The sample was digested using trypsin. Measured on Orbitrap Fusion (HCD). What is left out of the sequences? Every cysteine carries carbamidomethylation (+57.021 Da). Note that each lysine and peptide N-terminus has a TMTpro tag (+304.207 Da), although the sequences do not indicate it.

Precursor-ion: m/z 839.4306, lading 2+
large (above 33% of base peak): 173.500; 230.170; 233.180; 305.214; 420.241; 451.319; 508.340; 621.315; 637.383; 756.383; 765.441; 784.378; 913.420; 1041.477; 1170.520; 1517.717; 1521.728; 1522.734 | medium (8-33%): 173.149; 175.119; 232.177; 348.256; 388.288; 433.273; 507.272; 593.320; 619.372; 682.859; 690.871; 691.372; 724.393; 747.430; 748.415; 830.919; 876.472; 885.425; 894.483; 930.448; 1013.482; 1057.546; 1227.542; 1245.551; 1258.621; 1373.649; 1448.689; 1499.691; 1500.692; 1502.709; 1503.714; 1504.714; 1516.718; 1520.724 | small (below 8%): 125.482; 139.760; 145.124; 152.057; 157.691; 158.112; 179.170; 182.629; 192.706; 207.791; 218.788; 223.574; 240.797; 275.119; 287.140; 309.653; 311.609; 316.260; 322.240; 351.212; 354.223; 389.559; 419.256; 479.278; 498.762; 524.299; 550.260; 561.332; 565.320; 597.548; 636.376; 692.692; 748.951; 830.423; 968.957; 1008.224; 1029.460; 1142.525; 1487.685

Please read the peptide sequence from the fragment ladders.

The neutral mass of the precursor (m/z 839.4306, 2+) is 1676.847 Da.

y series (read from the C-terminus; start 19.018, water plus a proton):
y1 451.319: +432.301 = K(+304.21)
y2 508.340: +57.021 = G
y3 637.383: +129.043 = E
y4 765.441: +128.058 = Q
y5 894.483: +129.042 = E
y6 1057.546: +163.063 = Y
y8 1258.621: +201.075 = possibly N + S
Delta mass, final y ion to intact peptide (MH+): 419.23 = D with the terminal +304.21

The b ions, taken from the N-terminus, build up from a proton (1.007):
b1 420.241: +419.234 = D with the terminal +304.21
b2 507.272: +87.031 = S
b3 621.315: +114.043 = N
b4 784.378: +163.063 = Y
b5 913.420: +129.042 = E
b6 1041.477: +128.057 = Q
b7 1170.520: +129.043 = E
b8 1227.542: +57.022 = G
Last b ion to whole peptide (MH+, less water): 432.30 = K(+304.21)

Calculated mass 1676.850 Da; matched peptide DSNYEQEGK.

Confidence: 99%
Fragment matches:
intact tag	305.21
b1	420.24
y1	451.32
a2	479.28
b2	507.27
y2	508.34
a3	593.32
y3-H2O	619.37
b3	621.32
y3	637.38
y4-H2O	747.43
y4-NH3	748.42
a4	756.38
y4	765.44
b4	784.38
prec-H2O²⁺	830.42
prec-NH3²⁺	830.92
y5-H2O	876.47
a5	885.43
y5	894.48
b5	913.42
a6	1013.48
b6	1041.48
y6	1057.55
a7	1142.53
b7	1170.52
b8	1227.54
y8	1258.62